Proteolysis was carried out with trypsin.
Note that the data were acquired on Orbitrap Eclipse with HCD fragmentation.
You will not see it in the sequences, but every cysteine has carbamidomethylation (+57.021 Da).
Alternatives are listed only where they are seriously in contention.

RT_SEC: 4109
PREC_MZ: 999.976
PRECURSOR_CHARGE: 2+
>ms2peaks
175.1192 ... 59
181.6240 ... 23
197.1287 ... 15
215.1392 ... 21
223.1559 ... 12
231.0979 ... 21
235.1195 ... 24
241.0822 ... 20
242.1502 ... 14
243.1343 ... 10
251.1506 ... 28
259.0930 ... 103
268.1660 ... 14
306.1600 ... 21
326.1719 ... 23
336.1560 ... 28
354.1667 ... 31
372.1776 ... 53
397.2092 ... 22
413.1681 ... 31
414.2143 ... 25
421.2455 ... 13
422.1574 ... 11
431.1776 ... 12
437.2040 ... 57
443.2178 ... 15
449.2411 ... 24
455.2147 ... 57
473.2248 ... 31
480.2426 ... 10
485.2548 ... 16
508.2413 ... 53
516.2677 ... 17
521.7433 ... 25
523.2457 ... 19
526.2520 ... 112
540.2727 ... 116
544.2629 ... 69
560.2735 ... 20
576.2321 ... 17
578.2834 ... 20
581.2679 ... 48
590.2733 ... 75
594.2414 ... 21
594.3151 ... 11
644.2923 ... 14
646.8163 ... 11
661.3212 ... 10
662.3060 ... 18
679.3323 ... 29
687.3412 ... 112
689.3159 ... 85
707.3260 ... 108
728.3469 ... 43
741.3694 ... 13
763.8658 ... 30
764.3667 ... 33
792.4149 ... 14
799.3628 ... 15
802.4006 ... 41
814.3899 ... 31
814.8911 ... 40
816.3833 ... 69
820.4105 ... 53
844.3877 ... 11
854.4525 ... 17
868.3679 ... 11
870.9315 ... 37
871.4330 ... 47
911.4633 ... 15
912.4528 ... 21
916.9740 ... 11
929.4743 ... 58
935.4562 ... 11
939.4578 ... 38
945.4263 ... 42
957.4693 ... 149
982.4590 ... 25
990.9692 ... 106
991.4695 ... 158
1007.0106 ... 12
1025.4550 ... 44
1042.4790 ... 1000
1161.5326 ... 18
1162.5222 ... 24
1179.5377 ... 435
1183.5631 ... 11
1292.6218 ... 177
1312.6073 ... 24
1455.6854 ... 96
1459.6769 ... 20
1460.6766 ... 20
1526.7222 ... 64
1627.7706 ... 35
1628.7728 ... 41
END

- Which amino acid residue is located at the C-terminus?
  Arginine, R.

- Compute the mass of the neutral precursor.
  1997.937 Da = 2 × (m/z − 1.00728).

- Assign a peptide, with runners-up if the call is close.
  1) EELTAYLHPEEFPHMR	secure

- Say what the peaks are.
  y1 at 175.1192, internal LT-H2O at 197.1287, internal LT at 215.1392, internal LH-CO at 223.1559, a2 at 231.0979, internal HP at 235.1195, b2-H2O at 241.0822, internal EL at 243.1343, internal LH at 251.1506, b2 at 259.0930, y2 at 306.1600, internal TAY at 336.1560, b3-H2O at 354.1667, b3 at 372.1776, internal YLH at 414.2143, y3 at 443.2178, internal LTAY at 449.2411, b4-H2O at 455.2147, b4 at 473.2248, internal AYLH at 485.2548, a5 at 516.2677, y8 2+ at 521.7433, y4-NH3 at 523.2457, b5-H2O at 526.2520, y4 at 540.2727, b5 at 544.2629, y9-H2O 2+ at 581.2679, y9 2+ at 590.2733, y10 2+ at 646.8163, a6 at 679.3323, y5 at 687.3412, b6-H2O at 689.3159, b6 at 707.3260, y11 2+ at 728.3469, y12 2+ at 763.8658, y12 2+ isotope at 764.3667, a7 at 792.4149, y6-NH3 at 799.3628, b7-H2O at 802.4006, y13 2+ at 814.3899, y13 2+ isotope at 814.8911, y6 at 816.3833, b7 at 820.4105, y14 2+ at 870.9315, y14 2+ isotope at 871.4330, a8 at 929.4743, y15 2+ at 935.4562, b8-H2O at 939.4578, y7 at 945.4263, b8 at 957.4693, parent-H2O 2+ at 990.9692, parent-NH3 2+ at 991.4695, y8-NH3 at 1025.4550, y8 at 1042.4790, y9-H2O at 1161.5326, y9-NH3 at 1162.5222, y9 at 1179.5377, b10 at 1183.5631, y10 at 1292.6218, b11 at 1312.6073, y11 at 1455.6854, b12 at 1459.6769, b12 isotope at 1460.6766, y12 at 1526.7222, y13 at 1627.7706, y13 isotope at 1628.7728

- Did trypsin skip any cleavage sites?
  Zero missed sites.

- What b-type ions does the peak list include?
  b2, b3, b4, b5, b6, b7, b8, b10, b11 and b12.